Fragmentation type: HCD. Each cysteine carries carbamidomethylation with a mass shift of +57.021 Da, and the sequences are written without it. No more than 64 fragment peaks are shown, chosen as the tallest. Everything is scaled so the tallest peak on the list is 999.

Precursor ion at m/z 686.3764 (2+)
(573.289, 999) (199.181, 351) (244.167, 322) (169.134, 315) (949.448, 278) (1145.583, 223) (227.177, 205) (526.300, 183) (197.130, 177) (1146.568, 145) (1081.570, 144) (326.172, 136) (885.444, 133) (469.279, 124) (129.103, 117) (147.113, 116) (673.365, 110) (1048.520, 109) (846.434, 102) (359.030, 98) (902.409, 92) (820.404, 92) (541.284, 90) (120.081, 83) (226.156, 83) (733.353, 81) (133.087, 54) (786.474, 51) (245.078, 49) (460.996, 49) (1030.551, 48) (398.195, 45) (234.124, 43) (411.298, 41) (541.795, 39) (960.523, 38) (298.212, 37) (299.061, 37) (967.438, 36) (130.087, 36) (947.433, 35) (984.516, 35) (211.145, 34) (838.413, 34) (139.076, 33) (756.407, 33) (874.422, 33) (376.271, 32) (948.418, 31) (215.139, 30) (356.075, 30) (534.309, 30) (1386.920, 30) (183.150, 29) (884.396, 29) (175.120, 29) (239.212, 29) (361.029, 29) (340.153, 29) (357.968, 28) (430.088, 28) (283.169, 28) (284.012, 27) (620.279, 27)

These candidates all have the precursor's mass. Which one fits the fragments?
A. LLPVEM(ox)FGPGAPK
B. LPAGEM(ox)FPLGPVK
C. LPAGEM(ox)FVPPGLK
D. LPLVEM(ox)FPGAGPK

LLPVEM(ox)FGPGAPK (A).

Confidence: high
Annotated peaks: 573.289 = y(11) 2+, 199.181 = a(2), 244.167 = y(2), 169.134 = int PV-CO, 949.448 = y(9), 1145.583 = y(11), 227.177 = b(2), 526.300 = y(6), 197.130 = int PV, 1081.570 = y(11)-CH4SO, 326.172 = int PVE, 885.444 = y(9)-CH4SO, 469.279 = y(5), 129.103 = y(1)-H2O, 147.113 = y(1), 673.365 = y(7), 1048.520 = y(10), 820.404 = y(8), 120.081 = Imm-F, 226.156 = y(2)-H2O, 130.087 = y(1)-NH3, 984.516 = y(10)-CH4SO, 211.145 = int LP, 756.407 = y(8)-CH4SO, 183.150 = int LP-CO, 620.279 = int PVEM(ox)F